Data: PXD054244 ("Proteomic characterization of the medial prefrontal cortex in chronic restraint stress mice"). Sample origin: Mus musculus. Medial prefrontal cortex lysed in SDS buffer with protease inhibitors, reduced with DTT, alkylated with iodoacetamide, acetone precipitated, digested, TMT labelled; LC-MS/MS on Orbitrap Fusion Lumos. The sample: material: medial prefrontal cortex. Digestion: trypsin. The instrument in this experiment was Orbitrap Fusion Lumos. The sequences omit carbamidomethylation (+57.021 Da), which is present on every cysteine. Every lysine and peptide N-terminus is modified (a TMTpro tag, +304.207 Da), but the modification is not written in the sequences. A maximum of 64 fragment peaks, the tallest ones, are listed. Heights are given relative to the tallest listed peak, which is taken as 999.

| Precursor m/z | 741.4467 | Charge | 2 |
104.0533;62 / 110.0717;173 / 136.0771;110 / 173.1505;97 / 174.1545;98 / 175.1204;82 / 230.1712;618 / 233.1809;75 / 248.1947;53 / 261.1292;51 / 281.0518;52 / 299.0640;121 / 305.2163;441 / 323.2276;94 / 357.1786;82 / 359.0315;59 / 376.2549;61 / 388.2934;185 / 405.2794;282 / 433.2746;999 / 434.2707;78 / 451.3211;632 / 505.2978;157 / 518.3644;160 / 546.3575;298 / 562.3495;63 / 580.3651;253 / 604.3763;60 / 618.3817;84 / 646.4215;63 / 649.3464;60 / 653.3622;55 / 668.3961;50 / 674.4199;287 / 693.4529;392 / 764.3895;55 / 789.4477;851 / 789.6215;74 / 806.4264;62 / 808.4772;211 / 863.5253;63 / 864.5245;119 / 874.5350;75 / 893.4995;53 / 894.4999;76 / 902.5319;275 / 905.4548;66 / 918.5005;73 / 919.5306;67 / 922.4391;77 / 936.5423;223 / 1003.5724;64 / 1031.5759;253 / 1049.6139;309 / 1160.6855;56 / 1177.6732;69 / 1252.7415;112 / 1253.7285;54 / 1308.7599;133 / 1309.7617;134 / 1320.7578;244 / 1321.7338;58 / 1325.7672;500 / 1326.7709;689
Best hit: QIQDLEK (65%); alternatively QLQDLEK (30%)
Peak identities (top candidate):
433.2746 → b(1)
789.4477 → b(4)
451.3211 → y(1)
305.2163 → tag ion
693.4529 → y(3)
1049.6139 → y(6)
546.3575 → b(2)
674.4199 → b(3)
405.2794 → a(1)
902.5319 → b(5)
1031.5759 → b(6)
580.3651 → y(2)
936.5423 → y(5)
808.4772 → y(4)
518.3644 → a(2)
357.1786 → int(IQD)
874.5350 → a(5)
646.4215 → a(3)
562.3495 → y(2)-H2O